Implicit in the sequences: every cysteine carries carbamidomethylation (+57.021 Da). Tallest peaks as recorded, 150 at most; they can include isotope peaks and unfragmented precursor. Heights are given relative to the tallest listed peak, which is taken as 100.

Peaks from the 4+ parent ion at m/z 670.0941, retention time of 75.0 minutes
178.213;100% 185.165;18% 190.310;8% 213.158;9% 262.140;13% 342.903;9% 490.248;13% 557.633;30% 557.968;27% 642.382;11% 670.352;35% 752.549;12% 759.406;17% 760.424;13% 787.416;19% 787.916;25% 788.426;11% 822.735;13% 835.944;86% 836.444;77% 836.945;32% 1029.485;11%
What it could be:
1) VLM[Oxidation]EK[GG]EFPGFLENQKDPLAVDK: low, 60%
Neutral mass: 2676.347 Da
Annotation: 262.140 = y2, 642.382 = y6, 787.416 = y14 2+, 835.944 = y15 2+, 557.633 = y15 3+, 213.158 = b2, 185.165 = a2, 557.968 = y15 3+ 13C, 787.916 = y14 2+ 13C, 836.444 = y15 2+ 13C, 836.945 = y15 2+ 13C2

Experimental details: Source organism: Homo sapiens. Sample details: strain: HEK293T; material: cells; genotype: mysterin wild type overexpression; extract: K-ε-GG ubiquitin remnant peptide enrichment. Peptides were produced with trypsin as the protease. Recorded with HCD fragmentation (instrument: Orbitrap Fusion Lumos).